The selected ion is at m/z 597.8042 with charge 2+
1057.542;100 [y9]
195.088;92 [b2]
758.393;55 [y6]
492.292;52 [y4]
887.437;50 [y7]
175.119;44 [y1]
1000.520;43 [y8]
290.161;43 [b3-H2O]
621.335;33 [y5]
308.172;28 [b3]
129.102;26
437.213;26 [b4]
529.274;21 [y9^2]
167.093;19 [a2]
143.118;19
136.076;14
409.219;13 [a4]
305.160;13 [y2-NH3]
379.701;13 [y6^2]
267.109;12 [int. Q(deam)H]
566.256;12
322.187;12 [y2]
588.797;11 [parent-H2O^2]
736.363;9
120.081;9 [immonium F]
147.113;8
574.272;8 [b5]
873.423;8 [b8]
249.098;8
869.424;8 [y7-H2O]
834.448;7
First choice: HGLQ(deam)HEGIFR (prob. 99%)
Molecular formula: C53H79N17O15 | Calculated monoisotopic mass: 1193.5942 Da | Intensity explained: 87% | Bonds covered: 8 of 9 | From protein: SLIT-ROBO Rho GTPase-activating protein 2 (SRGAP2, O75044) | Taxon: Homo sapiens | Order not shown by the fragments: G7-I8

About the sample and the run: The specimen is from Homo sapiens. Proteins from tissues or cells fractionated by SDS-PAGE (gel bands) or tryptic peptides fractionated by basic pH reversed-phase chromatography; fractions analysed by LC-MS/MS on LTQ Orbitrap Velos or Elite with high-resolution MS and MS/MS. Recorded for this sample: clinical group: histologically normal; time: fetal; material: brain; extract: basic reversed-phase peptide fractionation; method: basic reversed-phase fractionation, LTQ Orbitrap Elite; fraction: 05. Protease: trypsin. Fragmented by HCD.